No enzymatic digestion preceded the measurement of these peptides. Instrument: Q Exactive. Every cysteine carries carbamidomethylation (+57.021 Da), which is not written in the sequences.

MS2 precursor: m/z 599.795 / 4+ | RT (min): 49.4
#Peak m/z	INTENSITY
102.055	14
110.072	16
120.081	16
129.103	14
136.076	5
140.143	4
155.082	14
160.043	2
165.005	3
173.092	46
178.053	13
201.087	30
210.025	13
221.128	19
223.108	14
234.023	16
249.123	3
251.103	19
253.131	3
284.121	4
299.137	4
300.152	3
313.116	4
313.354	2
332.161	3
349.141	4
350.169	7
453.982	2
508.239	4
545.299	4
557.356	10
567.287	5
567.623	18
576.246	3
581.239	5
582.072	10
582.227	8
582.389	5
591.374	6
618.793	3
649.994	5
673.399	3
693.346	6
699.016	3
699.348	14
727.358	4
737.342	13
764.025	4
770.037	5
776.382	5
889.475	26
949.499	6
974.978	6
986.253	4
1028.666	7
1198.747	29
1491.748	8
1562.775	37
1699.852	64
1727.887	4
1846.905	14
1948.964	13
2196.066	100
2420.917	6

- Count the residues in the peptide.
  Residue count: 20.

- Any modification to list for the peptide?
  No reportable modification.

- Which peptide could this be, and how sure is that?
  AETFTFHADICTLSEKERQI
Assignment confidence: confident, 99%

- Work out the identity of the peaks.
  m/z 545.30: y4
m/z 673.40: y5
m/z 889.48: y7
m/z 1491.75: y12
m/z 1562.78: y13
m/z 1699.85: y14
m/z 567.29: y14^3
m/z 1846.91: y15
m/z 649.99: y16^3
m/z 699.02: y17^3
m/z 2196.07: y18
m/z 201.09: b2
m/z 284.12: b3-18
m/z 173.09: a2
m/z 221.13: int(TF-28)
m/z 249.12: int(TF)
m/z 332.16: int(TFT-18)
m/z 350.17: int(TFT)
m/z 102.06: Imm-E
m/z 110.07: Imm-H
m/z 120.08: Imm-F

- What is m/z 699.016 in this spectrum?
  It is y17^3 at m/z 699.016: the last 17 residues (FTFHADICTLSEKERQI), charge 3+.